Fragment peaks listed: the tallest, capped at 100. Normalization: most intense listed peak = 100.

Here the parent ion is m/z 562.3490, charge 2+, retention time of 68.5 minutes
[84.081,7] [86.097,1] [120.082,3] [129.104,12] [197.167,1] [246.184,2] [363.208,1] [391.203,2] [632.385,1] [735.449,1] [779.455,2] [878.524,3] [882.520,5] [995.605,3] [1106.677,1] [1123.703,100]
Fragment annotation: 246.184 = y2; 735.449 = y7; 882.520 = y8; 995.605 = y9; 632.385 = b6; 779.455 = b7; 878.524 = b8; 1123.703 = precursor; 84.081 = Imm-K-NH3; 86.097 = Imm-L/I; 120.082 = Imm-F
Proposed sequence: KIFSGVFVKV (prob. 0.90)
Chemical formula: C56H90N12O12; Matched intensity: 88%; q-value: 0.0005; From protein: Ribosomal protein uL30-like (RPL7L1, Q6DKI1); Position in protein: 123-132; Taxon: Homo sapiens; Observed mass: 1122.683 Da; Order taken from the database: S4-V6, K9-V10

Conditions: Source species: Homo sapiens. Conditions of this sample: run type: fraction series; strain: SK-N-MC expressing HLA-A*02:01; material: cells; health: Ewing sarcoma; treatment: untreated; extract: HLA class I peptides (bb7.2 immunoprecipitation); fraction: 8. Digestion protocol: none (no protease). MS instrument: Orbitrap Fusion.